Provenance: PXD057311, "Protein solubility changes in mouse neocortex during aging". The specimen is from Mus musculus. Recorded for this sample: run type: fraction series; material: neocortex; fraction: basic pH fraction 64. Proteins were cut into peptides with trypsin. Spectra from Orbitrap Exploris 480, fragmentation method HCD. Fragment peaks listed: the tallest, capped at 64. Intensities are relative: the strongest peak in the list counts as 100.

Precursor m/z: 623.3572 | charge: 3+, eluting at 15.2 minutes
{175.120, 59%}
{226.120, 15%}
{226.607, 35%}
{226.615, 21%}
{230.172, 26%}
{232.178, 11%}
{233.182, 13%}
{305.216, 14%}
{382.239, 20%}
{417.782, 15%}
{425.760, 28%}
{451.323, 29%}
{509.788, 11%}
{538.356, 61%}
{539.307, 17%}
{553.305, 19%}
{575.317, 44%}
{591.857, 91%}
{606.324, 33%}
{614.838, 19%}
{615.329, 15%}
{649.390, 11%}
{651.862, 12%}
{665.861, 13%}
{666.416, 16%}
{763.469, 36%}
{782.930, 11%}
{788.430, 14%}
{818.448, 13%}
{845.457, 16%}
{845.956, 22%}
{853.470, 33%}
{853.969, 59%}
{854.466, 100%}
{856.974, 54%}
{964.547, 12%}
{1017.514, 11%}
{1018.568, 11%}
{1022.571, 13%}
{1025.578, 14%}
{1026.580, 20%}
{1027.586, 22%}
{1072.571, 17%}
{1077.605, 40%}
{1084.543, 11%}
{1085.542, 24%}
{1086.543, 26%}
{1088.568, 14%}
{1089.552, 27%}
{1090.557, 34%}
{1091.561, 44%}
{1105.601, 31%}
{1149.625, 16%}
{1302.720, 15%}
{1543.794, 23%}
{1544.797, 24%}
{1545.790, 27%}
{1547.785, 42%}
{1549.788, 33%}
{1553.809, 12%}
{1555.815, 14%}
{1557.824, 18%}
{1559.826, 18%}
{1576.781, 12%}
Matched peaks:
* 451.323 = y1
* 538.356 = y2
* 666.416 = y3
* 763.469 = y4
* 382.239 = y4^2+
* 964.547 = y7
* 1018.568 = b7
* 509.788 = b7^2+
* 1105.601 = b8
* 553.305 = b8^2+
* 665.861 = b10^2+
* 649.390 = y3-NH3
* 788.430 = b4-NH3
* 1088.568 = b8-NH3
* 1077.605 = a8
* 305.216 = cleaved tag
Match: (+304.21)-QRESVGGSPQSK(+304.21)
Confidence in the match: 0.99
Molecular formula: C66[13C]14H136N20[15N]4O26
Calculated monoisotopic mass: 1867.0409 Da
Mass error: +4.8 ppm
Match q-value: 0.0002
Protein: Dematin (Dmtn, Q9WV69)
Position in protein: 149-160
Order not shown by the fragments: Q1-V5